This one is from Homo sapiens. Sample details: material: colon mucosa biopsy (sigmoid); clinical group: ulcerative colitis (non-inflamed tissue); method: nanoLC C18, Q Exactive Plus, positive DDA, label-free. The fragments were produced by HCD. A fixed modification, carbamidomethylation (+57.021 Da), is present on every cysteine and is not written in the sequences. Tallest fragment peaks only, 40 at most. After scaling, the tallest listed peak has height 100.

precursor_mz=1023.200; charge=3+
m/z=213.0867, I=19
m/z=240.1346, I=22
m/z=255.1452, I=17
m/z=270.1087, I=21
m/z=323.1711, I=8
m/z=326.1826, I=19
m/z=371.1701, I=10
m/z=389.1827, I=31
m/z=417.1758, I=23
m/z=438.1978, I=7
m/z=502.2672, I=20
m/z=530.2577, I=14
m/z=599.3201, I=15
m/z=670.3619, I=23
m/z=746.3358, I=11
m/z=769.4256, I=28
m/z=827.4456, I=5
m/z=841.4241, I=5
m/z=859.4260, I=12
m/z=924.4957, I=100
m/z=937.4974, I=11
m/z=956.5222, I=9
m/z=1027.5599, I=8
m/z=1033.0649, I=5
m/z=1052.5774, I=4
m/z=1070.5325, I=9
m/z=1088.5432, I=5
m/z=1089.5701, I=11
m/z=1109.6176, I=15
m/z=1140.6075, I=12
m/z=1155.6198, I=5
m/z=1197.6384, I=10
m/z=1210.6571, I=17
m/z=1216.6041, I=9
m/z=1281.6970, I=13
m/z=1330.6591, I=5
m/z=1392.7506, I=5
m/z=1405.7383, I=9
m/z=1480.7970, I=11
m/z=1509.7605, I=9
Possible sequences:
#1 ASVPDGFLSELTQ(+0.98)QLAQATGKPPQYIAVH	possible
#2 ASVPDGFLSELTQQ(+0.98)LAQATGKPPQYIAVH	unlikely
#3 ASVPDGFLSELTQQLAQATGKPPQYIAVH at M+1	unlikely
Source protein: Macrophage migration inhibitory factor (MIF, P14174)
Residues: 13-41
Species: Homo sapiens
Precursor neutral mass: 3066.578 Da
Assigned peaks for the leading candidate:
| m/z | ion |
|---|---|
| 255.1452 | y2 |
| 326.1826 | y3 |
| 827.4456 | y7 |
| 924.4957 | y8 |
| 1052.5774 | y9 |
| 1109.6176 | y10 |
| 1210.6571 | y11 |
| 1281.6970 | y12 |
| 1480.7970 | y14 |
| 1033.0649 | y19++ |
| 1197.6384 | y22++ |
| 1405.7383 | y26++ |
| 1392.7506 | y13-NH3 |
| 240.1346 | b3-H2O |
| 213.0867 | int PD |
| 270.1087 | int PDG |
| 323.1711 | int PPQ |
| 389.1827 | int PQY |
| 417.1758 | int PDGF |
| 502.2672 | int PQYI |
| 599.3201 | int PPQYI |
| 670.3619 | int PPQYIA |